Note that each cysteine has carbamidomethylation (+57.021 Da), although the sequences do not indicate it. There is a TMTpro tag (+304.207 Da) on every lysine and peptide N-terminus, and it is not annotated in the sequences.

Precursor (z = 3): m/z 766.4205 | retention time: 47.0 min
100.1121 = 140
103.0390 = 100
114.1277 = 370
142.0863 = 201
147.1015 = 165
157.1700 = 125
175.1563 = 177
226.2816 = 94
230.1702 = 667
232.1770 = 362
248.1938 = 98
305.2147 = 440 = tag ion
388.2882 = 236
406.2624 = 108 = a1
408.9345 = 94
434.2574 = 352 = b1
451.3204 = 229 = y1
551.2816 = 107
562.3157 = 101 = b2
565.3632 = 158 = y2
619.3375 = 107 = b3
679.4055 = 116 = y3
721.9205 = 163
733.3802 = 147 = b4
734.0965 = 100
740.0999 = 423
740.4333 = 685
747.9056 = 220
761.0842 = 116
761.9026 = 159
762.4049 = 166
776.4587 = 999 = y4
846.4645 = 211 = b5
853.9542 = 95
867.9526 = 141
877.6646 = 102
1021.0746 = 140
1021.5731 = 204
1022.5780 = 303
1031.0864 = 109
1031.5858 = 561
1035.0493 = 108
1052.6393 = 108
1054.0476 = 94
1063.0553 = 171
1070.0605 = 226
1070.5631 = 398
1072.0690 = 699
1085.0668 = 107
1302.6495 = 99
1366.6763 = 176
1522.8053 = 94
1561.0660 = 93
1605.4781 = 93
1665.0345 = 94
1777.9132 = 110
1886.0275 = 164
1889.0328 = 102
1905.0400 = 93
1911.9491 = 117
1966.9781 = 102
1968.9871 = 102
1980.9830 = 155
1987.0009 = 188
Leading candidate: EQGNIY[+79.9663]KPNNK
Assignment confidence: almost certain
Modifications: phosphorylation on Y6; Calculated mass: 2296.2398 Da; Explained intensity: 22%; Backbone bonds with an ion: 9 of 10

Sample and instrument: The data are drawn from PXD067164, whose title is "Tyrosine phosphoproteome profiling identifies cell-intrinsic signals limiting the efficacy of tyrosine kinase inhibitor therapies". Organism(s): Homo sapiens. Recorded for this sample: material: cultured cancer cells; medium: RPMI-1640 with 10% FBS; extract: phosphotyrosine peptide immunoprecipitation then Fe-NTA enrichment. Proteolysis was carried out with trypsin. Acquisition details: instrument Orbitrap Exploris 480, fragmentation HCD.